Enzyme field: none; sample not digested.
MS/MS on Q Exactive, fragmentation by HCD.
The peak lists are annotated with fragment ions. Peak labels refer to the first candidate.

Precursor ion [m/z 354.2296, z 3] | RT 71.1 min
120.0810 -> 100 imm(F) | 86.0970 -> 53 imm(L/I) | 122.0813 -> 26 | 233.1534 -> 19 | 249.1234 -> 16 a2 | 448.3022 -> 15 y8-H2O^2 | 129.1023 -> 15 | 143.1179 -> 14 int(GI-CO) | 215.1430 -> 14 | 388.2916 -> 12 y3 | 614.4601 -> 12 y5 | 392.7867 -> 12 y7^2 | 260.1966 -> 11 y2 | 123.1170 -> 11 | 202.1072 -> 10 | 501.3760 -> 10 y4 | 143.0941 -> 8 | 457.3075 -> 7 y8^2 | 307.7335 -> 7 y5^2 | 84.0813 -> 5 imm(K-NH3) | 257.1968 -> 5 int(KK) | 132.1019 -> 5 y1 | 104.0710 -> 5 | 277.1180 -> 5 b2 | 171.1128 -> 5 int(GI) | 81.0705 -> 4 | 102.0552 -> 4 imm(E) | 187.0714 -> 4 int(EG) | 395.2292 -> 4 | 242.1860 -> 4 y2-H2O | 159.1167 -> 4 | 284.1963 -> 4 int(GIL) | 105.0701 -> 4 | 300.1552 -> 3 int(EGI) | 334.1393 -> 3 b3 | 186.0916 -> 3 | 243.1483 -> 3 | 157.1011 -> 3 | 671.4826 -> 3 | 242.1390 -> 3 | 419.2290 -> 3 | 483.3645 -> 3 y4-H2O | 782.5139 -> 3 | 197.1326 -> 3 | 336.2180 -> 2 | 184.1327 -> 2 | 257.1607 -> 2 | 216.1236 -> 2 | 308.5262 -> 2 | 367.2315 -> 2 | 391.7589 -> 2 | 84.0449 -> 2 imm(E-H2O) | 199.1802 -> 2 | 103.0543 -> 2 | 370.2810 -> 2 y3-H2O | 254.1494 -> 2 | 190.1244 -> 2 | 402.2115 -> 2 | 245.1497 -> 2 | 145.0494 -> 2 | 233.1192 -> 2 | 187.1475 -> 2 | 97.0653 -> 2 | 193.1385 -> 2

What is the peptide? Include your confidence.
FEGILIKKL
Estimated probability: 99%

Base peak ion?
m/z 120.0810 is identified as imm(F), representing the immonium ion of phenylalanine.

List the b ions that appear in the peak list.
b2 and b3.

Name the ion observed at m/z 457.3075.
The peak at m/z 457.3075 belongs to y8^2, i.e. the last 8 residues (EGILIKKL), charge 2+.